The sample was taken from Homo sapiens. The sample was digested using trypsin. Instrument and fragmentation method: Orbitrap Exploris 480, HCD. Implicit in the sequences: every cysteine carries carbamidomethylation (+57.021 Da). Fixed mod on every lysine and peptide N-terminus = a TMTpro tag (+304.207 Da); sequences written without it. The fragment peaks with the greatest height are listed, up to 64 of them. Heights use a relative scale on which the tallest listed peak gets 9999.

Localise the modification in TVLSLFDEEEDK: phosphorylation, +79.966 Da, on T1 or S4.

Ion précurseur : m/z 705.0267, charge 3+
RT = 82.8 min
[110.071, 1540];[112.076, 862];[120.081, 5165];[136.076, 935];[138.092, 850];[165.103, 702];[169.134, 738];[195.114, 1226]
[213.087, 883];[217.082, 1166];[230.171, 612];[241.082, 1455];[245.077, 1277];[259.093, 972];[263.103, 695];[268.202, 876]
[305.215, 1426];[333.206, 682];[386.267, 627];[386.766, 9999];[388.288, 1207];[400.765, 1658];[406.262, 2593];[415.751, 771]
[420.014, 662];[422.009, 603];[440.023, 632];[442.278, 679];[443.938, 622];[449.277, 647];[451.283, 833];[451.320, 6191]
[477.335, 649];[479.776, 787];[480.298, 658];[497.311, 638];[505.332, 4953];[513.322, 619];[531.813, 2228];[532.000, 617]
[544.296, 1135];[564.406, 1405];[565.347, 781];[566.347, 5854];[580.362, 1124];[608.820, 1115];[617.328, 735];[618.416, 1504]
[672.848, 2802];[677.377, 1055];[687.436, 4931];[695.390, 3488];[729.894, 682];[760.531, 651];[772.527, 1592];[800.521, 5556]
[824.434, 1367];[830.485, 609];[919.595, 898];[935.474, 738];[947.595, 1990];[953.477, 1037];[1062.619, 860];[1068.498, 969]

TVLS[+79.9663]LFDEEEDK, modified at S4. There is a fit between b_1 at 406.262, b_2 at 505.332 and b_3 at 618.416 and S4, and none between b_1 at 406.262, b_2 at 505.332 and b_3 at 618.416 and T1.

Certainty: high, 99%
Ions assigned: 451.320 [y_1 +K]; 566.347 [y_2 +D]; 695.390 [y_3 +E]; 824.434 [y_4 +E]; 953.477 [y_5 +E]; 1068.498 [y_6 +D]; 406.262 [b_1 +T]; 505.332 [b_2 +V]; 618.416 [b_3 +L]; 677.377 [y_3-H2O]; 935.474 [y_5-H2O]; 687.436 [b_4-H3PO4]; 800.521 [b_5-H3PO4]; 947.595 [b_6-H3PO4]; 1062.619 [b_7-H3PO4]; 477.335 [a_2]; 217.082 [internal-DE-CO]; 241.082 [internal-EE-H2O]; 245.077 [internal-DE]; 259.093 [internal-EE]; 263.103 [internal-FD]; 120.081 [imm(F)]; 305.215 [tag ion]